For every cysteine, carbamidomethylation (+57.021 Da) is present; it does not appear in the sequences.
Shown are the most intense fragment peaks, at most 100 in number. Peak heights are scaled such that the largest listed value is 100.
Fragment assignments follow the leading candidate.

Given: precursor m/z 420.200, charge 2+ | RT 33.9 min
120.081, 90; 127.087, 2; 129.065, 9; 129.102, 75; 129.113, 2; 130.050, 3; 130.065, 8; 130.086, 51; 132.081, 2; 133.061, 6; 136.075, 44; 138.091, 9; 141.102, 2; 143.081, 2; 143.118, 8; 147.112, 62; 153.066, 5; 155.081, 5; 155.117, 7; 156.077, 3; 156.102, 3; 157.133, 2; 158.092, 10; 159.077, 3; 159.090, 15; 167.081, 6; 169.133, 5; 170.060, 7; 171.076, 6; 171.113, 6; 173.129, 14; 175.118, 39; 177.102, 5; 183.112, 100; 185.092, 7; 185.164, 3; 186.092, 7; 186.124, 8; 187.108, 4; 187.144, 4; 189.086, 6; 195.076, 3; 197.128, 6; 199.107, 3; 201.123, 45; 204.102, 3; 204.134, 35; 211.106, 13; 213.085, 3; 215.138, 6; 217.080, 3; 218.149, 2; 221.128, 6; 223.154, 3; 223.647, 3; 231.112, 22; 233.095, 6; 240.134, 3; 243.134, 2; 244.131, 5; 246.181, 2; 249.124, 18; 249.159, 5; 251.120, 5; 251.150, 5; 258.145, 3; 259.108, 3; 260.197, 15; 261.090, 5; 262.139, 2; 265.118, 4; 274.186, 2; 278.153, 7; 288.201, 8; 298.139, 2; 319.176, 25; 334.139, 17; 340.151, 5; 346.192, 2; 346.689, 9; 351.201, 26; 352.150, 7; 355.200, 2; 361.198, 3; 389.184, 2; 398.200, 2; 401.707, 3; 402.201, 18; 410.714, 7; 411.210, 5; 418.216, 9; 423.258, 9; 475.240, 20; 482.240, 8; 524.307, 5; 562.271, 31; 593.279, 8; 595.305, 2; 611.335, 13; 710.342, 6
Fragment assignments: {"y1 +K": 147.112, "y2 +G": 204.134, "y3 +F": 351.201, "y4 +M": 482.240, "y1-H2O": 129.102, "y1-NH3": 130.086, "y2-H2O": 186.124, "y2-NH3": 187.108, "y5-H2O": 593.279, "b2-H2O": 211.106, "b3-H2O": 340.151, "a2": 201.123, "imm(F)": 120.081}
Proposed peptides: {"EVEMFGK": 0.99}
Monoisotopic mass: 838.3895 Da | Cleavages seen: 4 of 6 | Protein match: Inactive tyrosine-protein kinase 7 (Ptk7, Q8BKG3) | Organism: Mus musculus

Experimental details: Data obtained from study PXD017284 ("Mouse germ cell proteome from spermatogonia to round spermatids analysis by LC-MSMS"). The specimen is from Mus musculus. Conditions of this sample: material: male germ cells; fraction: fraction 1. Digested with trypsin. Run on Q Exactive HF, fragmented with HCD.